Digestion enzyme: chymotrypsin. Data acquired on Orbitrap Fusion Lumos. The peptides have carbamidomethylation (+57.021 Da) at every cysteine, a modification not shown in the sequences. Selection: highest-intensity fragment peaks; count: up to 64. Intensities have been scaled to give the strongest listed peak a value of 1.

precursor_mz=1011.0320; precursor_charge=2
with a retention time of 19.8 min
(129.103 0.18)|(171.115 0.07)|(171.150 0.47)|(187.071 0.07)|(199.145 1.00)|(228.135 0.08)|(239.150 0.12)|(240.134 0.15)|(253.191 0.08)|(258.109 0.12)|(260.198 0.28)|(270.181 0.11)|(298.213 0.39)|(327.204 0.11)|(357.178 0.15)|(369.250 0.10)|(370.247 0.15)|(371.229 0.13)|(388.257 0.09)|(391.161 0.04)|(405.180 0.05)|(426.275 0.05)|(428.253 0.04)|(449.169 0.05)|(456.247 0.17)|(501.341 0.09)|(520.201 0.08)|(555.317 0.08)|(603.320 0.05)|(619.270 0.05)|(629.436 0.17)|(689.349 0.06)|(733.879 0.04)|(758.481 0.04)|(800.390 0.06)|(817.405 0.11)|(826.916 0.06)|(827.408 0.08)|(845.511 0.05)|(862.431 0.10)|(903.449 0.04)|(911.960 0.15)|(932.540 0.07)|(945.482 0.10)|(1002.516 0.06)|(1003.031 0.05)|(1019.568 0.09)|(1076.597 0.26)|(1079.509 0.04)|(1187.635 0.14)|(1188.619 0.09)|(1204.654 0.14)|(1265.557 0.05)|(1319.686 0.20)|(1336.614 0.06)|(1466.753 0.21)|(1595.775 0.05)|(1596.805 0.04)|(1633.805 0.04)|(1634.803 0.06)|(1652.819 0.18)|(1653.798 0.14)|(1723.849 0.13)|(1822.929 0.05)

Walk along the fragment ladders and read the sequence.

Converting the precursor at m/z 1011.0320 (2+) to neutral mass gives 2020.049 Da.

y series, reading in from the C-terminus, initial value water plus a proton (19.018):
y2 260.198: +241.180 = a gap (could be K + L/I, in either order)
y3 388.257: +128.059 = Q
y4 501.341: +113.084 = L/I
y5 629.436: +128.095 = K
y6 758.481: +129.045 = E
y7 845.511: +87.030 = S
y8 932.540: +87.029 = S
y9 1019.568: +87.028 = S
y10 1076.597: +57.029 = G
y11 1204.654: +128.057 = Q
y12 1319.686: +115.032 = D
y13 1466.753: +147.067 = F
y(n) 1652.819: +186.066 = a gap (could be W, or A + D, or E + G, in either order)
y(n) 1723.849: +71.030 = A
y(n) 1822.929: +99.080 = V
MH+ minus the last y ion: 198.13 = possibly V + V

With a proton (1.007) as the starting point, the b ladder from the N-terminus reads:
b2 199.145: +198.138 = possibly V + V
b3 298.213: +99.068 = V
b4 369.250: +71.037 = A
b5 426.275: +57.025 = G
b6 555.317: +129.042 = E
b8 817.405: +262.088 = a gap (could be D + F, or M + M, in either order)
b9 945.482: +128.077 = Q
b(n) 1633.805: +688.323 = a gap (residues unknown)
From the end of the b ladder to the whole peptide (MH+, less water): 369.24 = a gap (residues unknown)

These steps get as far as {198.138}VAGEFDQGSSSEKLQ{241.180}, leaving the gaps open. Each L may be isoleucine.

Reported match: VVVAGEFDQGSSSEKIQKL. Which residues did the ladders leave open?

VV weighs 198.137, for the gap of 198.138.
KL weighs 241.179, for the gap of 241.180.
The peptide's calculated mass is 2020.048 Da.

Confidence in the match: secure
Peaks accounted for: b2 199.145, a2 171.150, b3 298.213, y2 260.198, y10 1076.597, y13 1466.753, y12 1319.686, y15 1652.819, y5 629.436, y3-H2O 370.247, y17²⁺ 911.960, VAGE internal 357.178, y11 1204.654, y11-NH3 1187.635, y16 1723.849, y3-NH3 371.229, AGE internal 258.109, b8 817.405, VVAG internal 327.204, VVA internal 270.181, y16²⁺ 862.431, b9 945.482, b4 369.250, y3 388.257, y4 501.341, y9 1019.568, b6 555.317, EFDQ internal 520.201, VAG internal 228.135, y8 932.540, VA internal 171.115, GE internal 187.071, y15²⁺ 826.916, y15-H2O 1634.803, parent-NH3²⁺ 1002.516, AGEF internal 405.180, y7 845.511, y17 1822.929, y14 1595.775, b5 426.275, GEFD internal 449.169, FDQ internal 391.161, y13²⁺ 733.879, y6 758.481, y17-NH3²⁺ 903.449, b16 1633.805